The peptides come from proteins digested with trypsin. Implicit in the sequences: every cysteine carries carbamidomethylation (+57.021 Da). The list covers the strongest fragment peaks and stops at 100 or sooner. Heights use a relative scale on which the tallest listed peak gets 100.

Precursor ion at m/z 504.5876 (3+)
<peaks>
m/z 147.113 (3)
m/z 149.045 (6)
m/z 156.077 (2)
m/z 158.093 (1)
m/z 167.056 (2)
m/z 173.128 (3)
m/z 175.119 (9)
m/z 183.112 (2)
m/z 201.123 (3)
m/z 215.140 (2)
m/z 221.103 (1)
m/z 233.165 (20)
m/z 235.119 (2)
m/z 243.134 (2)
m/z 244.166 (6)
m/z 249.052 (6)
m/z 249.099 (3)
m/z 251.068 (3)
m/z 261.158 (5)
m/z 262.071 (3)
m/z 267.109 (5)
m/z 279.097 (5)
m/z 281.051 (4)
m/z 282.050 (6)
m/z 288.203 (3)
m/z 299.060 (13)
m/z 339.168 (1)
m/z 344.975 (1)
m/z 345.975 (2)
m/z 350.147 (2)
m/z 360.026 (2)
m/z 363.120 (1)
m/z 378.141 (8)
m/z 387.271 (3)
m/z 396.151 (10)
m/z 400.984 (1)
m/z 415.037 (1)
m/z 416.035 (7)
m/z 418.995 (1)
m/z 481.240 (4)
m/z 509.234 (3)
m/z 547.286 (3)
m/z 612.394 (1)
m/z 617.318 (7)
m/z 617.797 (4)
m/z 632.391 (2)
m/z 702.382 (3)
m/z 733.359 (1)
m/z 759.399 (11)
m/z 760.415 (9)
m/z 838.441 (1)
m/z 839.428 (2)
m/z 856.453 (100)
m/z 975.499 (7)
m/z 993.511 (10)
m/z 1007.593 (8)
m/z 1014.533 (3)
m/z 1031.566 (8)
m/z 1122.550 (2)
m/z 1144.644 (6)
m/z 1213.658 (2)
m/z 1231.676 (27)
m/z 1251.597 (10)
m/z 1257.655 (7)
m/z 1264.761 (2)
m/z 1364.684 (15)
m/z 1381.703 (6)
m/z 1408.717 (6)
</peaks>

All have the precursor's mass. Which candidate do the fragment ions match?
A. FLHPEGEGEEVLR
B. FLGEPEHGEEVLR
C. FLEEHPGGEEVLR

Candidate C. Series b and y, matched ions: 7 for A, 8 for B and 11 for C.

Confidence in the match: 99%
Ion assignments:
* 158.093 = y1-NH3
* 175.119 = y1
* 215.140 = int LE-CO
* 233.165 = a2
* 235.119 = int HP
* 243.134 = int LE
* 249.099 = int EH-H2O
* 261.158 = b2
* 267.109 = int EH
* 288.203 = y2
* 378.141 = int EEH-H2O
* 387.271 = y3
* 396.151 = int EEH
* 509.234 = int LEEH
* 702.382 = y6
* 759.399 = y7
* 838.441 = y8-H2O
* 839.428 = y8-NH3
* 856.453 = y8
* 975.499 = y9-H2O
* 993.511 = y9
* 1122.550 = y10
* 1251.597 = y11
* 1364.684 = y12